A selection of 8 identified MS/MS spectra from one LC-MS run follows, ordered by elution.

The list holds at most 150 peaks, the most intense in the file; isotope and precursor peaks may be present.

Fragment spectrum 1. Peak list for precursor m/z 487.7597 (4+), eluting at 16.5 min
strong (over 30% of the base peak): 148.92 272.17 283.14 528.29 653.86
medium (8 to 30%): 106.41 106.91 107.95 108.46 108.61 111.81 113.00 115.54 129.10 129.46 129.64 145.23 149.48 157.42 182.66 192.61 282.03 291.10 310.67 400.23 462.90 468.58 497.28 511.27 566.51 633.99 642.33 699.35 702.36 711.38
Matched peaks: 272.17 [y2 +PR]; 400.23 [y3 +Q]; 528.29 [y4 +Q]; 642.33 [y5 +N]; 699.35 [y6 +G]; 511.27 [b5]; 497.28 [b9^2]; 653.86 [b12^2 +QQG]; 283.14 [b3-NH3]; 702.36 [b13-NH3^2]
Match: NGKPNKRPTQQGNQQPR, strong, 90%
Mods: none | Molecular formula: C79H134N32O26 | Calculated monoisotopic mass: 1947.0147 Da | Share of listed intensity explained: 43% | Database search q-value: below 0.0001 | Order taken from the database: N1-N5, K6-T9, P16-R17

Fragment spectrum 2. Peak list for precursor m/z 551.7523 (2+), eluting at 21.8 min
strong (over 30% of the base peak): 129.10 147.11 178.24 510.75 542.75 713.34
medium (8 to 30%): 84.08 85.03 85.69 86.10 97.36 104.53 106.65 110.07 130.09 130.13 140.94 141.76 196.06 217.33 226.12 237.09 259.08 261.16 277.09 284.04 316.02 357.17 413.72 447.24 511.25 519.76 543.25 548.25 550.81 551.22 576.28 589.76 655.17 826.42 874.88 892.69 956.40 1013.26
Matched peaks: 147.11 [y1 +K]; 261.16 [y2 +N]; 447.24 [y3 +W]; 576.28 [y4 +E]; 713.34 [y5 +H]; 357.17 [y5^2]; 826.42 [y6 +I]; 413.72 [y6^2]; 277.09 [b2 +EM[+15.9949]]; 956.40 [b7]; 129.10 [y1-H2O]; 130.09 [y1-NH3]; 259.08 [b2-H2O]; 519.76 [prec-CH4SO^2]; 542.75 [prec-H2O^2]; 84.08 [K-NH3 immonium]; 86.10 [L/I immonium]; 110.07 [H immonium]; 543.25 [prec-H2O^2+i]
Match: EM[+15.9949]IHEWNK, very strong, 99%
Mods: oxidation on M2 | Molecular formula: C48H71N13O15S | Calculated monoisotopic mass: 1101.4913 Da | Share of listed intensity explained: 53% | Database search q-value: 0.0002 | Order taken from the database: E1-M2

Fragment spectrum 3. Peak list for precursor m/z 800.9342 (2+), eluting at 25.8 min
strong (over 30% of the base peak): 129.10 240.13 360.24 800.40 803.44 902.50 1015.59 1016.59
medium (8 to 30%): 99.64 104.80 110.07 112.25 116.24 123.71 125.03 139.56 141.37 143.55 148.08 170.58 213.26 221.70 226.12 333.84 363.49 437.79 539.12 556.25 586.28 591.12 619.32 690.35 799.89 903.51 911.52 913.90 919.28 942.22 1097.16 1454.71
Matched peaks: 360.24 [y3 +KGR]; 619.32 [y6 +GSD]; 690.35 [y7 +A]; 803.44 [y8 +L]; 902.50 [y9 +V]; 1015.59 [y10 +I]; 586.28 [b5]; 911.52 [b8 +IVL]; 226.12 [b2-H2O]; 903.51 [y9+i]; 1016.59 [y10+i]
Match: KDDQVIVLAGSDKGR, strong, 90%
Mods: none | Molecular formula: C67H117N21O24 | Calculated monoisotopic mass: 1599.8580 Da | Share of listed intensity explained: 43% | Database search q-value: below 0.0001 | Source protein: Large ribosomal subunit protein uL24 (rplX, A0A0S3UJ97) | Organism: Prevotella intermedia | Order taken from the database: K1-V5, G10-D12, K13-R15

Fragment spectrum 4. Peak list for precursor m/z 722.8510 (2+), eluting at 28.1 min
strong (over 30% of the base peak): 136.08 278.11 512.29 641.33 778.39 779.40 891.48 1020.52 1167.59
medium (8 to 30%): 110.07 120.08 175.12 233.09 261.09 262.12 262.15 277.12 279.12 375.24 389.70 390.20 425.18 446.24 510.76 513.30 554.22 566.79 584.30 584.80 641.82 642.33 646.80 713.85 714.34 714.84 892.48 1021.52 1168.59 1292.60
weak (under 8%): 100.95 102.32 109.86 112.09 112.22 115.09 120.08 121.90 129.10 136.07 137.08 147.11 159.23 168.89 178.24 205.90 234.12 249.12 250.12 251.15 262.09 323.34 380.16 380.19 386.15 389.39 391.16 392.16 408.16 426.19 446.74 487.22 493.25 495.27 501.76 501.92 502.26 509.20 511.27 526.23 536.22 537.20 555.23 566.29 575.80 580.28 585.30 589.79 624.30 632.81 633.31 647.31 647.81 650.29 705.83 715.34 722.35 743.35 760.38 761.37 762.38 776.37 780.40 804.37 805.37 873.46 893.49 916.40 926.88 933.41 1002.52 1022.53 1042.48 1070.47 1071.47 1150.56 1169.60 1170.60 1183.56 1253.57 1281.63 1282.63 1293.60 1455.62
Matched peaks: 175.12 [y1 +R]; 262.15 [y2 +S]; 375.24 [y3 +I]; 512.29 [y4 +H]; 641.33 [y5 +E]; 778.39 [y6 +H]; 389.70 [y6^2]; 891.48 [y7 +I]; 446.24 [y7^2]; 1020.52 [y8 +E]; 510.76 [y8^2]; 1167.59 [y9 +F]; 584.30 [y9^2]; 1281.63 [y10 +N]; 278.11 [b2 +YN]; 425.18 [b3 +F]; 554.22 [b4 +E]; 804.37 [b6 +IH]; 933.41 [b7 +E]; 1070.47 [b8 +H]; 495.27 [y4-NH3]; 760.38 [y6-H2O]; 761.37 [y6-NH3]; 873.46 [y7-H2O]; 1002.52 [y8-H2O]; 501.76 [y8-H2O^2]; 1150.56 [y9-NH3]; 632.81 [y10-NH3^2]; 261.09 [b2-NH3]; 408.16 [b3-NH3]; 536.22 [b4-H2O]; 537.20 [b4-NH3]; 650.29 [b5-NH3]; 250.12 [a2]; 526.23 [a4]; 776.37 [a6]; 1042.48 [a8]; 713.85 [prec-H2O^2]; 714.34 [prec-NH3^2]; 234.12 [internal-NF-CO]; 249.12 [internal-FE-CO]; 251.15 [internal-IH]; 262.12 [internal-NF]; 277.12 [internal-FE]; 380.19 [internal-EIH]; 390.20 [internal-FEI]; 391.16 [internal-NFE]; 110.07 [H immonium]; 112.09 [R-NH3 immonium]; 120.08 [F immonium]; 136.08 [Y immonium]; 137.08 [Y immonium+i]; 262.09 [b2-NH3+i]; 279.12 [b2+i]; 392.16 [internal-NFE+i]; 426.19 [b3+i]; 446.74 [y7^2+i]; 502.26 [y8-H2O^2+i]; 511.27 [y8^2+i]; 513.30 [y4+i]; 555.23 [b4+i]; 584.80 [y9^2+i]; 585.30 [y9^2+2i]; 633.31 [y10-NH3^2+i]; 642.33 [y5+i]; 714.84 [prec-NH3^2+i]; 715.34 [prec-NH3^2+2i]; 762.38 [y6-NH3+i]; 779.40 [y6+i]; 780.40 [y6+2i]; 805.37 [b6+i]; 892.48 [y7+i]; 893.49 [y7+2i]; 1021.52 [y8+i]; 1022.53 [y8+2i]; 1071.47 [b8+i]; 1168.59 [y9+i]; 1169.60 [y9+2i]; 1170.60 [y9+3i]; 1282.63 [y10+i]
Match: YNFEIHEHISR, very strong, 99%
Mods: none | Molecular formula: C65H93N19O19 | Calculated monoisotopic mass: 1443.6895 Da | Share of listed intensity explained: 85% | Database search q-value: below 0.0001 | Order taken from the database: none

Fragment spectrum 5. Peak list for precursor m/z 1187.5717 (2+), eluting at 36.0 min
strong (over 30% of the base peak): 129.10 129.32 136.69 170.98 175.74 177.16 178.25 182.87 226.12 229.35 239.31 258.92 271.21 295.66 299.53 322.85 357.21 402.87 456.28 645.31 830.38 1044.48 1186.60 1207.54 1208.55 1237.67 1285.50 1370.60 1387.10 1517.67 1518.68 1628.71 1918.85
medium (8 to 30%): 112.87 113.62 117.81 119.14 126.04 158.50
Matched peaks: 645.31 [y6]; 830.38 [y8 +NA]; 1044.48 [y10 +VD]; 1207.54 [y11 +Y]; 1370.60 [y12 +Y]; 1517.67 [y13 +F]; 1918.85 [y17]; 357.21 [b3 +IDK]; 456.28 [b4 +V]; 1628.71 [y14-NH3]; 1208.55 [y11+i]; 1518.68 [y13+i]
Match: IDKVTATQFYYVDNAAGNNNR, strong, 90%
Mods: none | Molecular formula: C103H156N30O35 | Calculated monoisotopic mass: 2373.1349 Da | Share of listed intensity explained: 42% | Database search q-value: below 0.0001 | Order taken from the database: I1-K3, T5-Q8, V12-D13, N14-A15, A16-R21

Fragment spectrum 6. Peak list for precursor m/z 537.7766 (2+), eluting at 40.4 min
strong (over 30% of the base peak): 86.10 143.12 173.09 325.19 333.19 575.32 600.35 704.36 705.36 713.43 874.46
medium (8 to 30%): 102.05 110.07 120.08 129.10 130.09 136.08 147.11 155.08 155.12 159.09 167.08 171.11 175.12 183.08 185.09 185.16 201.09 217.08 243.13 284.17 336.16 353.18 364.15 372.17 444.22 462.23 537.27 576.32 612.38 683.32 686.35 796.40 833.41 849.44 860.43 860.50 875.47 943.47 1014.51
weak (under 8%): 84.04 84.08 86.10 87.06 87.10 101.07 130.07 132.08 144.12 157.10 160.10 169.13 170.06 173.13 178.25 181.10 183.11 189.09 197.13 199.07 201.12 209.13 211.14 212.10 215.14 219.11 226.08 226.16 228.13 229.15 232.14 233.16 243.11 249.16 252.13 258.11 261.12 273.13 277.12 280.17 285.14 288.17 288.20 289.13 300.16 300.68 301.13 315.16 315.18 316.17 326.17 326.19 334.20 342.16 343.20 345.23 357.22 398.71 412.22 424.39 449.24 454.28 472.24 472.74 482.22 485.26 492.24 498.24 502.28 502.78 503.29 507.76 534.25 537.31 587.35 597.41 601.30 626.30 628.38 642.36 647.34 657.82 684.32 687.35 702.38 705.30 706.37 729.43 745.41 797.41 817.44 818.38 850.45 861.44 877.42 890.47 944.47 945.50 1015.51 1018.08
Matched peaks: 147.11 [y1 +K]; 333.19 [y2 +W]; 462.23 [y3 +E]; 575.32 [y4 +L]; 704.36 [y5 +E]; 817.44 [y6 +I]; 874.46 [y7 +G]; 945.50 [y8 +A]; 201.09 [b2 +EA]; 258.11 [b3 +G]; 129.10 [y1-H2O]; 130.09 [y1-NH3]; 315.18 [y2-H2O]; 316.17 [y2-NH3]; 444.22 [y3-H2O]; 686.35 [y5-H2O]; 183.08 [b2-H2O]; 353.18 [b4-H2O]; 482.22 [b5-H2O]; 102.05 [a1]; 173.09 [a2]; 300.16 [internal-GIE]; 372.17 [internal-ELE]; 84.04 [E-H2O immonium]; 84.08 [K-NH3 immonium]; 86.10 [L/I immonium]; 159.09 [W immonium]; 87.10 [L/I immonium+i]; 160.10 [W immonium+i]; 334.20 [y2+i]; 576.32 [y4+i]; 687.35 [y5-H2O+i]; 705.36 [y5+i]; 706.37 [y5+2i]; 875.47 [y7+i]
Match: EAGIELEWK, very strong, 99%
Mods: none | Molecular formula: C49H75N11O16 | Calculated monoisotopic mass: 1073.5393 Da | Share of listed intensity explained: 41% | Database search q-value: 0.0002 | Source protein: GDP-mannose 4,6-dehydratase (gmd, A0A0H5B1J6) | Organism: Prevotella intermedia | Order taken from the database: none

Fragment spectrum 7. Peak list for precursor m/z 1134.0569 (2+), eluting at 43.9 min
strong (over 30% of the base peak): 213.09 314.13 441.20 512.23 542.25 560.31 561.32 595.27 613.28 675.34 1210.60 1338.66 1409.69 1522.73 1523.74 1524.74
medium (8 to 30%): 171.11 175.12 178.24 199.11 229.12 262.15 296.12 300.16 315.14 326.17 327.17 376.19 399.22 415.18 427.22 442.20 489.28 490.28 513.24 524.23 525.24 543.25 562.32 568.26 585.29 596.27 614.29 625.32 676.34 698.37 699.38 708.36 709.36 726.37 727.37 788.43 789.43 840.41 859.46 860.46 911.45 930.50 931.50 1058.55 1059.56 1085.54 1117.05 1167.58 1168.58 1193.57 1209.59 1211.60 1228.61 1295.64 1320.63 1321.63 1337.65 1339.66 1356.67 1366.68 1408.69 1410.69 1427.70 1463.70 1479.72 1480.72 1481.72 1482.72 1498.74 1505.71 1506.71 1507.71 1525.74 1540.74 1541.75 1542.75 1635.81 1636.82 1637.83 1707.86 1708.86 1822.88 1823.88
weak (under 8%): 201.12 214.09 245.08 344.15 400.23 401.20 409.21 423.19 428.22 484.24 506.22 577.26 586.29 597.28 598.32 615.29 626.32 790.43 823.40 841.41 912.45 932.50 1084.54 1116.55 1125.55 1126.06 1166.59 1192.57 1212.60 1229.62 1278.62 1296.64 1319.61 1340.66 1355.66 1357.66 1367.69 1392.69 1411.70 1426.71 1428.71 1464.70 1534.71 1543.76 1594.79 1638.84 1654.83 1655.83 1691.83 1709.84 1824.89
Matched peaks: 175.12 [y1 +R]; 1356.67 [y11]; 1427.70 [y12 +A]; 1541.75 [y13 +N]; 1654.83 [y14 +L]; 512.23 [b5]; 613.28 [b6 +T]; 726.37 [b7 +L]; 840.41 [b8 +N]; 911.45 [b9 +A]; 1338.66 [y11-H2O]; 1409.69 [y12-H2O]; 1523.74 [y13-H2O]; 1636.82 [y14-H2O]; 595.27 [b6-H2O]; 708.36 [b7-H2O]; 484.24 [a5]; 585.29 [a6]; 698.37 [a7]; 1125.55 [prec-NH3^2]; 542.25 [internal-PDDTL]; 513.24 [b5+i]; 543.25 [internal-PDDTL+i]; 586.29 [a6+i]; 596.27 [b6-H2O+i]; 597.28 [b6-H2O+2i]; 614.29 [b6+i]; 615.29 [b6+2i]; 699.38 [a7+i]; 709.36 [b7-H2O+i]; 727.37 [b7+i]; 841.41 [b8+i]; 912.45 [b9+i]; 1126.06 [prec-NH3^2+i]; 1339.66 [y11-H2O+i]; 1340.66 [y11-H2O+2i]; 1357.66 [y11+i]; 1410.69 [y12-H2O+i]; 1411.70 [y12-H2O+2i]; 1428.71 [y12+i]; 1524.74 [y13-H2O+i]; 1525.74 [y13-H2O+2i]; 1542.75 [y13+i]; 1543.76 [y13+2i]; 1637.83 [y14-H2O+i]; 1638.84 [y14-H2O+2i]; 1655.83 [y14+i]
Match: LAPDDTLNAALM[+15.9949]KLQHNDDR, strong, 90%
Mods: oxidation on M12 | Molecular formula: C94H155N29O34S | Calculated monoisotopic mass: 2266.1012 Da | Share of listed intensity explained: 38% | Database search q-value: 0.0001 | Source protein: Uncharacterized protein (CTM58_13235, A0A2M8TQ07) | Organism: Prevotella intermedia | Order taken from the database: L1-D5, A10-D19

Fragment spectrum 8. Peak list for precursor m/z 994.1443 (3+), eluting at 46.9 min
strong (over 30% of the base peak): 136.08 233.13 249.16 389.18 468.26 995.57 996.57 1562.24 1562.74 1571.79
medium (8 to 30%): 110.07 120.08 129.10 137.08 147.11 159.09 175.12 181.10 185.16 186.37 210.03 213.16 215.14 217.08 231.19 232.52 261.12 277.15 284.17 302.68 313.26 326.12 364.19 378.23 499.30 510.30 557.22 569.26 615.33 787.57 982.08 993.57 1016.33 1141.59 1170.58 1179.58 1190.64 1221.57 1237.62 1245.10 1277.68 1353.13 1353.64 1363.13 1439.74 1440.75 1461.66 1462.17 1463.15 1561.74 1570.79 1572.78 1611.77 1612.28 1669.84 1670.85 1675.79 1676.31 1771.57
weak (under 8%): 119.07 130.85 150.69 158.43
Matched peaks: 147.11 [y1 +K]; 284.17 [y2 +H]; 468.26 [y4 +PS]; 615.33 [y5 +F]; 1439.74 [y13]; 1570.79 [y14 +M]; 1669.84 [y15 +V]; 277.15 [b2 +YL]; 364.19 [b3 +S]; 129.10 [y1-H2O]; 1170.58 [y21-NH3^2]; 249.16 [a2]; 110.07 [H immonium]; 120.08 [F immonium]; 136.08 [Y immonium]; 137.08 [Y immonium+i]; 1440.75 [y13+i]; 1571.79 [y14+i]; 1572.78 [y14+2i]; 1670.85 [y15+i]
Match: YLSEMTDEQTLVMYSGHPLGLFPSHK, strong, 90%
Mods: none | Molecular formula: C134H202N32O41S2 | Calculated monoisotopic mass: 2979.4147 Da | Share of listed intensity explained: 37% | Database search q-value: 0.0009 | Source protein: Urocanate hydratase (hutU, A0A2A6EE48) | Organism: Prevotella intermedia | Order taken from the database: Y1-L2, E4-L11, Y14-L21, P23-S24

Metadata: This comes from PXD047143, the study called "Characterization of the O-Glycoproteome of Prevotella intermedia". The origin of the sample is Prevotella intermedia ATCC 25611 = DSM 20706. Experimental condition: strain: ATCC 25611. Peptides were produced with trypsin as the protease. Source instrument: Orbitrap Fusion Lumos.